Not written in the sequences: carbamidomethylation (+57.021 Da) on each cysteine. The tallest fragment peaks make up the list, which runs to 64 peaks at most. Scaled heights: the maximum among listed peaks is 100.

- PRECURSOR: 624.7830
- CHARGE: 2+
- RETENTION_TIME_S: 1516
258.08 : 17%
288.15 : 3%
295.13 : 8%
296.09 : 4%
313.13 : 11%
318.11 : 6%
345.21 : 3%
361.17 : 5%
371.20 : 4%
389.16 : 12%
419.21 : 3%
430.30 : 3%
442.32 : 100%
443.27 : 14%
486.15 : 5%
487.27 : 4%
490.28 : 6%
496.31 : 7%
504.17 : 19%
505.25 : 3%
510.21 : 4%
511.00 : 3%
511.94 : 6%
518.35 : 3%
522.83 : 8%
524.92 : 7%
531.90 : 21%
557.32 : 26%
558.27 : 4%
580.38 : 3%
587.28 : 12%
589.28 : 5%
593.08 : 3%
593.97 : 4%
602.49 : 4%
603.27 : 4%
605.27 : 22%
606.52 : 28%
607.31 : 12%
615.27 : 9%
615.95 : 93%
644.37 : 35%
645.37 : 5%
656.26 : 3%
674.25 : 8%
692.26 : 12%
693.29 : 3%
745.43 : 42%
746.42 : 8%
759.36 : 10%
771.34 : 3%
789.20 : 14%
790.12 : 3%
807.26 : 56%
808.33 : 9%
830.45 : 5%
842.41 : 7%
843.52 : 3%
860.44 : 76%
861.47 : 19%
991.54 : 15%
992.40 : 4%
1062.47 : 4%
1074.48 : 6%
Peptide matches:
1. ADAMDTSDRPGL: medium
2. ADAMDTSDPRGL: very low
Two adjacent residues could be the other way round.
Ion assignments (top candidate):
* 442.32 = y4+
* 557.32 = y5+ +D
* 644.37 = y6+ +S
* 745.43 = y7+ +T
* 860.44 = y8+ +D
* 991.54 = y9+ +M
* 496.31 = y9++
* 1062.47 = y10+ +A
* 531.90 = y10++
* 589.28 = y11++ +D
* 258.08 = b3+ +ADA
* 389.16 = b4+ +M
* 504.17 = b5+ +D
* 605.27 = b6+ +T
* 692.26 = b7+ +S
* 807.26 = b8+ +D
* 842.41 = y8-H2O+
* 371.20 = b4-H2O+
* 486.15 = b5-H2O+
* 587.28 = b6-H2O+
* 674.25 = b7-H2O+
* 789.20 = b8-H2O+
* 361.17 = a4+
* 615.95 = precursor-H2O++
* 443.27 = y4+ iso1
* 505.25 = b5+ iso1
* 558.27 = y5+ iso1
* 645.37 = y6+ iso1
* 693.29 = b7+ iso1
* 746.42 = y7+ iso1
* 790.12 = b8-H2O+ iso1
* 808.33 = b8+ iso1
* 843.52 = y8-H2O+ iso1
* 861.47 = y8+ iso1
* 992.40 = y9+ iso1

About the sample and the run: Conditions of this sample: run type: standard; material: synthetic tryptic peptide pool. The mass spectrometer used was Orbitrap Fusion ETD, with CID as the fragmentation method. Expect fragment mass errors of up to 0.5 m/z. Source: synthetic peptides.